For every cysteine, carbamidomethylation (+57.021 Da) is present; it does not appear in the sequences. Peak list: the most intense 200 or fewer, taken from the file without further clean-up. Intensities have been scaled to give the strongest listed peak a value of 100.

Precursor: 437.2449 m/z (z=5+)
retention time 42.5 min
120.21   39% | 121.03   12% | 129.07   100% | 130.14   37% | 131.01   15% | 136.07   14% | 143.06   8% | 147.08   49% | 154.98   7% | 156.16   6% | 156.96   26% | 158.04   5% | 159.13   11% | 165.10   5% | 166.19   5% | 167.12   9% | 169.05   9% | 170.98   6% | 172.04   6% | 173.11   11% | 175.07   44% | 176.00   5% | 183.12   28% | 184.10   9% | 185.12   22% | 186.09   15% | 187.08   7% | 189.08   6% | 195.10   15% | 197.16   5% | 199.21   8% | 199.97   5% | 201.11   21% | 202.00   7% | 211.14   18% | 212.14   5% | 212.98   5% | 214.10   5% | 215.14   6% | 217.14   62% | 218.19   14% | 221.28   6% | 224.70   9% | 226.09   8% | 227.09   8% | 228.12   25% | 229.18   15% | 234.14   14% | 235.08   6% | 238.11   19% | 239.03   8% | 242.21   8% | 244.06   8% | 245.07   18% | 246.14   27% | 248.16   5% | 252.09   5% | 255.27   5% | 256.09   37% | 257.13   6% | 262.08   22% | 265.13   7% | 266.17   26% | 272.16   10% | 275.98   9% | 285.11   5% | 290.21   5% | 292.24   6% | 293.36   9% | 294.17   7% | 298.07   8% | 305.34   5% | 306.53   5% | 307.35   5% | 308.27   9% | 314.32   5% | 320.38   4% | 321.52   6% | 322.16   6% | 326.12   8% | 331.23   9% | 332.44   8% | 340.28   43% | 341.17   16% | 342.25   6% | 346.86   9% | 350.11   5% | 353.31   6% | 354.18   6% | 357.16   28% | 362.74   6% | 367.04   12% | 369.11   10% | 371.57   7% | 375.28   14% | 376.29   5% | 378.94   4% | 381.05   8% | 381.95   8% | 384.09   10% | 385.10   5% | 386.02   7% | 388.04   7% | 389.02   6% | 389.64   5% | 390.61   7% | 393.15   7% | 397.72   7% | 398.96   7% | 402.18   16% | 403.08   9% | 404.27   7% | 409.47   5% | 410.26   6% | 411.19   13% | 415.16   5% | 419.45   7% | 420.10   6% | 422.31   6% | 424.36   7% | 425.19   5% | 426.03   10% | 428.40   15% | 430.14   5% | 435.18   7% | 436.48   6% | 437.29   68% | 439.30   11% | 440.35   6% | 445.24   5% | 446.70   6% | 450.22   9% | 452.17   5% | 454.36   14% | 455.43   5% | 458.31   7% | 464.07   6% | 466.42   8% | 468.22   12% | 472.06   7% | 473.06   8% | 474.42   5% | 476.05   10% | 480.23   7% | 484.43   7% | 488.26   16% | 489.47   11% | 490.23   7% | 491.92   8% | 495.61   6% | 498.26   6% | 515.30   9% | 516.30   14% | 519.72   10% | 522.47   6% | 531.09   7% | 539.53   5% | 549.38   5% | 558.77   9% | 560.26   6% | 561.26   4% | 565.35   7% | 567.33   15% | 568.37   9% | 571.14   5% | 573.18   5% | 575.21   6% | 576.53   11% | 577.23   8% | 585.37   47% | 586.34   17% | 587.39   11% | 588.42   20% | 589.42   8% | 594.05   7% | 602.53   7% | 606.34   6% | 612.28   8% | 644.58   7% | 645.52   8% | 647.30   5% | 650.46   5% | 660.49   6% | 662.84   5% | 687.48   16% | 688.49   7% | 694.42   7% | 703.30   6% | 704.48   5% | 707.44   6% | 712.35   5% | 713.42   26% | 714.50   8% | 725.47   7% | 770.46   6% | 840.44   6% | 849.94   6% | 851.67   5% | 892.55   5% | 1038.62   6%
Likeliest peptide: FNPSALKDSALSTHKPIEVK [very high]
Modifications: none
Elemental formula: C98H160N26O30
Precursor mass error: +4.0 ppm
Cleavages seen: 9 of 19
Stretches of unproven order: F1-N2, P3-A10, S12-H14
Annotation:
ion	m/z
y1 +K	147.08
y2 +V	246.14
y3 +E	375.28
y4 +I	488.26
y5 +P	585.37
y6 +K	713.42
y9 +STH	1038.62
y10++ +L	576.53
b2 +FN	262.08
b10++	516.30
y1-H2O	129.07
y2-H2O	228.12
b2-NH3	245.07
a2	234.14
y3-H2O or y6++	357.16
y5-H2O or y10-H2O++	567.33
b6-H2O or y11++	612.28
imm. F	120.21
y5 M+1	586.34
y6 M+1	714.50

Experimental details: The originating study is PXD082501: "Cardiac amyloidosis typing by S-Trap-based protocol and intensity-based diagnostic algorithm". The sample derives from Homo sapiens. Experimental condition: material: endomyocardial biopsy, amyloid-rich microdissected area; clinical group: cardiac amyloidosis; extract: S-Trap tryptic digest. Proteins were digested with trypsin. Setup: Orbitrap Fusion, HCD. Fragments were measured at unit resolution, so match them within 0.5 m/z.